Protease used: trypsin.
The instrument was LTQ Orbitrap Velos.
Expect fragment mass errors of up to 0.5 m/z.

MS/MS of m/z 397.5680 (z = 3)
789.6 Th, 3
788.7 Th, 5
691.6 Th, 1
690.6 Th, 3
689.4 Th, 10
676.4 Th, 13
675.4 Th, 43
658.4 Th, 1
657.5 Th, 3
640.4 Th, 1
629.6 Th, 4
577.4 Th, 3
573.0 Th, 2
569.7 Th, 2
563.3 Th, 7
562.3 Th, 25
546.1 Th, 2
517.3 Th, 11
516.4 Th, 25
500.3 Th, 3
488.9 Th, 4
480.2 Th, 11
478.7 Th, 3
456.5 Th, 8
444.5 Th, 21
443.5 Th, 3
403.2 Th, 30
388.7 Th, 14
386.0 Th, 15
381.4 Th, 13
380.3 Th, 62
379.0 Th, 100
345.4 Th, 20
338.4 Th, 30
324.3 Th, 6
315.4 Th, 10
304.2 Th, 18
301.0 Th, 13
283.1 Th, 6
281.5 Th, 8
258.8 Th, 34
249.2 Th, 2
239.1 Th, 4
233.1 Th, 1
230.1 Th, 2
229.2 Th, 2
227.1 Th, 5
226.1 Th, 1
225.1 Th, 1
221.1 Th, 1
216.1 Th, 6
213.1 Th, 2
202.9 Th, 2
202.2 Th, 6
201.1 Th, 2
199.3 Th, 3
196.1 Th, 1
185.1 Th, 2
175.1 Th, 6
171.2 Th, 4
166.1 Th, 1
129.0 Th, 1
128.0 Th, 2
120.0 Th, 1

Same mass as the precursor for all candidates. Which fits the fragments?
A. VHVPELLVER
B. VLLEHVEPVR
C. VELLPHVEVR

Option: A; peptide: VHVPELLVER. Matches among the b and y ions: 15 for A, 5 for B and 8 for C.

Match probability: 0.99
Assignments: [(175.1, "y1"), (202.2, "y3^2+"), (258.8, "y4^2+"), (304.2, "y2"), (315.4, "y5^2+"), (338.4, "b6^2+"), (386.0, "b7-H2O^2+"), (403.2, "y3"), (444.5, "b8^2+"), (516.4, "y4"), (517.3, "y4 M+1"), (562.3, "b5"), (563.3, "b5 M+1"), (629.6, "y5"), (675.4, "b6"), (676.4, "b6 M+1")]